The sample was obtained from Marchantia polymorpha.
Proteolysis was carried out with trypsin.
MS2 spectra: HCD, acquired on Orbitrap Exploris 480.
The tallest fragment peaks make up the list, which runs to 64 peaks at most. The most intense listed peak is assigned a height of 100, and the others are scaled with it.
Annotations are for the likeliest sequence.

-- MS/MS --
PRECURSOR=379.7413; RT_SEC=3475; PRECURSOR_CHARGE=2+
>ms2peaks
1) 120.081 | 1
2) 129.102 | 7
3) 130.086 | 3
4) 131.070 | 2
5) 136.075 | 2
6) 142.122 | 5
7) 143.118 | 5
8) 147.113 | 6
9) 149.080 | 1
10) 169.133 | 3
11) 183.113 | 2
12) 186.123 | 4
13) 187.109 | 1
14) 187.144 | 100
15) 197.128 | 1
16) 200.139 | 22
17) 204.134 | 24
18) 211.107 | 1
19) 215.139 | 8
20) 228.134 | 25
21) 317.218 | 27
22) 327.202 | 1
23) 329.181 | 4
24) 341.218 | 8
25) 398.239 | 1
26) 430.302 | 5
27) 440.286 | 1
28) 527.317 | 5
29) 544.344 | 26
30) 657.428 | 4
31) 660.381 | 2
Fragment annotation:
ion	m/z
a2	187.144
y3	317.218
y5	544.344
internal IN	228.134
y2	204.134
internal IN-CO	200.139
internal INI	341.218
b2	215.139
y1-H2O	129.102
y1	147.113
y4	430.302
y5-NH3	527.317
y2-H2O	186.123
b3	329.181
y6	657.428
y1-NH3	130.086
b2-H2O	197.128
internal NILG	398.239
y2-NH3	187.109
Leading candidate: TINILGK
Confidence: 0.99
Monoisotopic mass: 757.4698 Da; Error: -2.3 ppm; Intensity explained: 91%; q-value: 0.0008; Measured neutral mass: 757.468 Da